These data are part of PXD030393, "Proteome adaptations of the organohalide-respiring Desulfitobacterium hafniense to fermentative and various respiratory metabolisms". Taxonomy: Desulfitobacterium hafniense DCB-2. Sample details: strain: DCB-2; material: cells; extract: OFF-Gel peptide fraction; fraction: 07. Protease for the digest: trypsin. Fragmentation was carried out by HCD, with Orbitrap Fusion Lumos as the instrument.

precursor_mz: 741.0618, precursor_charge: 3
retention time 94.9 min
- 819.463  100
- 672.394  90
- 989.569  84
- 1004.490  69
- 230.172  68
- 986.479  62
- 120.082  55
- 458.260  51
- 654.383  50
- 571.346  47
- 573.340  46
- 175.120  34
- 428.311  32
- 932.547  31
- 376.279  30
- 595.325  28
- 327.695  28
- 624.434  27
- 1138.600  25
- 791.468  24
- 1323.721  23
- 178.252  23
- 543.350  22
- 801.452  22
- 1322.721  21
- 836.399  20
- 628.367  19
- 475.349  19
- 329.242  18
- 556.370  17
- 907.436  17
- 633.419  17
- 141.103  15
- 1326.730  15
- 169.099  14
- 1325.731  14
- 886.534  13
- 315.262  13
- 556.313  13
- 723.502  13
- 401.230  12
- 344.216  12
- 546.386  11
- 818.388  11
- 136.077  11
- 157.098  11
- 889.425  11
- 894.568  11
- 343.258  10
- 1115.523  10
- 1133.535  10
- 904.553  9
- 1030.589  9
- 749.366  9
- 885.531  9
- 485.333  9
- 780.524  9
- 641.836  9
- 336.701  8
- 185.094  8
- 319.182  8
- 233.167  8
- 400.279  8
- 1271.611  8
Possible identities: unassigned